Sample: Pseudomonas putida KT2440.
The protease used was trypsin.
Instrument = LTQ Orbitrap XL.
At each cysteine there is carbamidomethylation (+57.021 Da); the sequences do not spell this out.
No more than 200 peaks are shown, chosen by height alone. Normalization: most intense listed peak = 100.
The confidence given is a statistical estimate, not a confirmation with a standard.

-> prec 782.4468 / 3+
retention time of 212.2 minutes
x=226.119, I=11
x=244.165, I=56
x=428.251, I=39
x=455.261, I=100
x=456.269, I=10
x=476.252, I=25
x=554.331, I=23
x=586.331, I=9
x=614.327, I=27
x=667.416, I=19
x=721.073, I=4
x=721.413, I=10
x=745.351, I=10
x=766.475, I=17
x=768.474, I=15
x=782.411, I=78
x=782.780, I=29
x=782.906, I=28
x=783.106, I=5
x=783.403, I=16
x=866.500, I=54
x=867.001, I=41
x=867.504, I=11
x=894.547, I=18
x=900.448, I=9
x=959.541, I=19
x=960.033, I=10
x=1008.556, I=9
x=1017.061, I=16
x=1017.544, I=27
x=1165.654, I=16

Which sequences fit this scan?
ALKDWPDLLKDGVQVIVPNPK
Confidence: 99%
Lower-ranked matches: nothing close

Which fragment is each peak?
244.17 [y2] | 428.25 [b4] | 455.26 [y4] | 456.27 [y4 isotope] | 554.33 [y5] | 586.33 [a5] | 614.33 [b5] | 667.42 [y6] | 721.07 [y19 3+] | 721.41 [y19 3+ isotope] | 766.48 [y7] | 866.50 [y16 2+] | 867.00 [y16 2+ isotope] | 867.50 [y16 2+ 2nd isotope] | 894.55 [y8] | 959.54 [y17 2+] | 1008.56 [y18-NH3 2+] | 1017.06 [y18 2+] | 1165.65 [y11]